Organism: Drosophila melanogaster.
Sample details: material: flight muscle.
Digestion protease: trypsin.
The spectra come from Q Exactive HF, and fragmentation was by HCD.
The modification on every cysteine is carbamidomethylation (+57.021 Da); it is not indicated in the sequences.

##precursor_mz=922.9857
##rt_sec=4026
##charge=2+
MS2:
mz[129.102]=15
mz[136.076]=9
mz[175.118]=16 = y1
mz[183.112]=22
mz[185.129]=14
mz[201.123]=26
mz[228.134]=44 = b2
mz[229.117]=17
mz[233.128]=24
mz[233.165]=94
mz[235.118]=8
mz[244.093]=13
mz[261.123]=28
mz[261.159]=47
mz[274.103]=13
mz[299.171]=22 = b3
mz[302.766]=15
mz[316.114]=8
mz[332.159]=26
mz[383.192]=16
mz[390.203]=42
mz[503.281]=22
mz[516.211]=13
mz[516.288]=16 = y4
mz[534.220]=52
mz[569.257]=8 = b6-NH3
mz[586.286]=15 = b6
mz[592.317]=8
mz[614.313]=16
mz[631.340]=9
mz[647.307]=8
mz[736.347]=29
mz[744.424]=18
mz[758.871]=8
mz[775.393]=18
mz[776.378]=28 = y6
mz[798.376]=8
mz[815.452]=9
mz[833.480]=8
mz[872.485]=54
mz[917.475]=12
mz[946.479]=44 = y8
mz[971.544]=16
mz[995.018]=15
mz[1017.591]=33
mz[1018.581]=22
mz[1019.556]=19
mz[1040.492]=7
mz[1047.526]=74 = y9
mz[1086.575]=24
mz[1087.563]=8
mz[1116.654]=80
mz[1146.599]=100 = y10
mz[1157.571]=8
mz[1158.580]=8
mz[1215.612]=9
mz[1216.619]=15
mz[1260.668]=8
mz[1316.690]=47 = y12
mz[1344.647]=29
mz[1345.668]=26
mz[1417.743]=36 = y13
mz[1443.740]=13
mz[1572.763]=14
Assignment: INAETGIVTGLMEQVNR
P(correct): 0.99
PTMs: none | Calculated monoisotopic mass: 1843.9462 Da | Precursor error: +5.8 ppm | Intensity explained: 29% | Cleavages seen: 11 of 16 | Measured neutral mass: 1843.957 Da | Residues whose order the peaks leave open: I1-N2, G10-L11, M12-E13, Q14-N16